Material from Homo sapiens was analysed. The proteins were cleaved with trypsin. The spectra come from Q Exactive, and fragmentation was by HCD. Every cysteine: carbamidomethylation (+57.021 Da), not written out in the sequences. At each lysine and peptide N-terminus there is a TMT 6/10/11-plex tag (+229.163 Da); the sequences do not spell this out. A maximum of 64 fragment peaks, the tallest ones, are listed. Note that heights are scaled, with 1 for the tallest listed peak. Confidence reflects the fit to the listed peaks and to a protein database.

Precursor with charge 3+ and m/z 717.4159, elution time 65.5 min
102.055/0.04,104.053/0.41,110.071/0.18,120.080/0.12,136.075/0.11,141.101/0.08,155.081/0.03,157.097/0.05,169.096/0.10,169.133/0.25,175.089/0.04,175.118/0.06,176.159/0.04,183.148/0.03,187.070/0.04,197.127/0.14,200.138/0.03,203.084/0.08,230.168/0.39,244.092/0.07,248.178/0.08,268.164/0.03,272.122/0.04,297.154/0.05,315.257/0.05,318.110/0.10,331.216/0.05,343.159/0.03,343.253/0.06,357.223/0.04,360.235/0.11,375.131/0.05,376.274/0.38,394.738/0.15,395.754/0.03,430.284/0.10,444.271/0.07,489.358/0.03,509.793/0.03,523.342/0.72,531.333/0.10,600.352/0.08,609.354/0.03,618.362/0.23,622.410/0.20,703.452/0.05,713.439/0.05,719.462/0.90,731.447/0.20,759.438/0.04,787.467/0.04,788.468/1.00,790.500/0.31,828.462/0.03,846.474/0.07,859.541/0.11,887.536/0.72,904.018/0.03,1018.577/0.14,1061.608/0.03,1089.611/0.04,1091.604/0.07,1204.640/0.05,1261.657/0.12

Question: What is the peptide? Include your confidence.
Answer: TVTSLGVMADGVAPVFK, confident

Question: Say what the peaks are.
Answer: 104.053 (imm M); 120.080 (imm F); 141.101 (int AP-28); 157.097 (int GV); 169.096 (int AP); 169.133 (int PV-28); 175.089 (int MA-28); 187.070 (int AD); 197.127 (int PV); 203.084 (int MA); 230.168 (intact tag); 244.092 (int ADG); 268.164 (int VAP); 272.122 (int DGV); 318.110 (int MAD); 331.216 (b1); 343.159 (int ADGV); 360.235 (y4^2); 375.131 (int MADG); 376.274 (y1); 395.754 (y5^2); 430.284 (b2); 523.342 (y2); 531.333 (b3); 600.352 (b4-18); 618.362 (b4); 622.410 (y3); 703.452 (a5); 713.439 (b5-18); 719.462 (y4); 731.447 (b5); 788.468 (b6); 790.500 (y5); 859.541 (a7); 887.536 (b7); 1018.577 (b8); 1061.608 (y8); 1089.611 (b9); 1204.640 (b10); 1261.657 (b11)

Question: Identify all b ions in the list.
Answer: b1, b2, b3, b4, b5, b6, b7, b8, b9, b10 and b11.

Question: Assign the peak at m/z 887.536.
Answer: Ion: b7. m/z: 887.536. Corresponds to the first 7 residues (TVTSLGV), charge 1+.